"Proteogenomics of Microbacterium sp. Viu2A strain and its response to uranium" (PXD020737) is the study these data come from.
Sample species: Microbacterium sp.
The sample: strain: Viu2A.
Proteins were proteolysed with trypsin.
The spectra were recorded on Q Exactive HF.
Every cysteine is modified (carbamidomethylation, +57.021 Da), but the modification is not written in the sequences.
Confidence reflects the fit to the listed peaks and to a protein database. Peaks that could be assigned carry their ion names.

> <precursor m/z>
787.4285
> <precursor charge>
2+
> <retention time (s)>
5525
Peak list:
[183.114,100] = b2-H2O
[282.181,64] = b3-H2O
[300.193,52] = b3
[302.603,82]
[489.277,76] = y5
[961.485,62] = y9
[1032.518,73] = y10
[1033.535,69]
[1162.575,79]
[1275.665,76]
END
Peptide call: VTVLEAEETLGGSIR
Match confidence: 90%
Mods: none
Molecular formula: C67H116N18O25
Explained intensity: 58%
Cleavages seen: 4 of 14
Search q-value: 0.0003
Measured neutral mass: 1572.842 Da
Residues the ladder does not order: V1-V3, L4-E5, E7-L10, G11-R15